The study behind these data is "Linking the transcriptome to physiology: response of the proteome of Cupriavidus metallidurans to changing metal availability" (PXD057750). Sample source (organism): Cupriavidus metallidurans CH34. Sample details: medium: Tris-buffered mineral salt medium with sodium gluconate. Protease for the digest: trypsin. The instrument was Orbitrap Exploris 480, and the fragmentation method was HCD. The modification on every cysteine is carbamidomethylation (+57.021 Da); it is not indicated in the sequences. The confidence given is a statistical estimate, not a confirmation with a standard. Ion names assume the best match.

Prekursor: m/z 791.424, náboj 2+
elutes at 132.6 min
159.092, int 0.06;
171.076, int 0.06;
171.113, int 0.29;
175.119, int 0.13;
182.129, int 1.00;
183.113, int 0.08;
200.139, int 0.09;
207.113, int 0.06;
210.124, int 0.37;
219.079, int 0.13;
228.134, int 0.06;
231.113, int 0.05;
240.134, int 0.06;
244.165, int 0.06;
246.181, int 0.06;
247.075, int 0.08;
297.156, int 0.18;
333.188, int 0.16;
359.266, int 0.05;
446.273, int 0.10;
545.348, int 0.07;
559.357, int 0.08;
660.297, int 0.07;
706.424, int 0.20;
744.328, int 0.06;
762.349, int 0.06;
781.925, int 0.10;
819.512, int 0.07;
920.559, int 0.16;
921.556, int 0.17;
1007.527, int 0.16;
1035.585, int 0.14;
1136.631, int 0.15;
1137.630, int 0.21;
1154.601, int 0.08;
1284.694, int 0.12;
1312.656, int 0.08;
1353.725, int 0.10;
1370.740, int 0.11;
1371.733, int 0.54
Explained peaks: 246.18 = y2 +VK; 359.27 = y3 +L; 545.35 = y4 +W; 1007.53 = y9; 1154.60 = y10 +F; 1312.66 = y12 +GT; 171.11 = b2 +VA; 159.09 = imm W
Proposed peptides:
- VAVGTFGSGW[Trp->Kynurenin]AWLVK [unlikely, 35%]
Precursor neutral mass: 1580.833 Da